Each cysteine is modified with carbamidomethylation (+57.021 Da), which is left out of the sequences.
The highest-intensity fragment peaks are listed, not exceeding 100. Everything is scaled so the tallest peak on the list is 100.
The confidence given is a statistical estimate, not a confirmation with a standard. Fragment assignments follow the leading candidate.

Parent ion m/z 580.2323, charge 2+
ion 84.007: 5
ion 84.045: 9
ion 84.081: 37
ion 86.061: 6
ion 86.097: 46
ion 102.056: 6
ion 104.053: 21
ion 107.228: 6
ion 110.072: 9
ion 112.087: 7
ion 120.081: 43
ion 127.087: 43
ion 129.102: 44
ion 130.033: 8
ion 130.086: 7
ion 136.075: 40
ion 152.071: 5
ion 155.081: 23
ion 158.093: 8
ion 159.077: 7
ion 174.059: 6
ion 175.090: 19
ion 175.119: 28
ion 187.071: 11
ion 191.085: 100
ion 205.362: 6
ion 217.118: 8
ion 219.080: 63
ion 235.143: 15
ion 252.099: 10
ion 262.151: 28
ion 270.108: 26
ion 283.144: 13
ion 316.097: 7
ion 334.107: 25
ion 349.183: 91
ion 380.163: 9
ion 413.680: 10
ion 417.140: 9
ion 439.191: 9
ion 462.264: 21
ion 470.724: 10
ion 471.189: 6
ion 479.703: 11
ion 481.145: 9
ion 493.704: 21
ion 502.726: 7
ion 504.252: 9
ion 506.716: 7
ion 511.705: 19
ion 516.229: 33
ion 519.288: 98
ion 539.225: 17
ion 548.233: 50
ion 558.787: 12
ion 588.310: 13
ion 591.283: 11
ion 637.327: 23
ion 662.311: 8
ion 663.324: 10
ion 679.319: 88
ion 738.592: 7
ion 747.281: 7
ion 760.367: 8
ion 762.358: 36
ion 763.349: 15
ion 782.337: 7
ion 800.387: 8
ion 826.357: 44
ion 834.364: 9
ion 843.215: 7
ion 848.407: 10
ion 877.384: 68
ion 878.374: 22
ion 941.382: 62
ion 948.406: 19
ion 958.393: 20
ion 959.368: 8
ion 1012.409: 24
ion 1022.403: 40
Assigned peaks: immonium L/I at 86.097, immonium M at 104.053, immonium R-NH3 at 112.087, b2-CH4SO at 155.081, y1-NH3 at 158.093, internal-AD-CO at 159.077, y1 at 175.119, internal-AD at 187.071, a2 at 191.085, b2 at 219.080, y2 at 262.151, b3-CH4SO at 270.108, b3-H2O at 316.097, b3 at 334.107, y3 at 349.183, y7 2+ at 413.680, y4 at 462.264, y8 2+ at 471.189, b4 at 481.145, y9 2+ at 506.716, y5 at 519.288, prec-CH4SO 2+ at 548.233, y6 at 679.319, b7-CH4SO at 747.281, y7-CH4SO at 762.358, y7 at 826.357, y8-CH4SO at 877.384, y8 at 941.382, y9 at 1012.409
Peptide: M[Oxidation]ADM[Oxidation]CGLSSR
Confidence: very high, 99%
Mods: oxidation on M1 and oxidation on M4; Molecular formula: C42H74N14O18S3; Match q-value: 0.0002; Protein's organism: Anaerostipes caccae; Residues the ladder does not order: none

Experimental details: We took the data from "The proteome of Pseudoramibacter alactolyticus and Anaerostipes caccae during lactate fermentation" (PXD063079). Species listed for the study: Anaerostipes caccae and Pseudoramibacter alactolyticus. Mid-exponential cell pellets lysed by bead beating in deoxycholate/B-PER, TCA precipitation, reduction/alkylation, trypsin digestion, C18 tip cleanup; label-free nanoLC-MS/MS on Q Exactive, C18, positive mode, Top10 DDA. The sample: material: cells; time: mid-exponential phase. For digestion, trypsin was used. How were the spectra acquired? On Q Exactive, using HCD.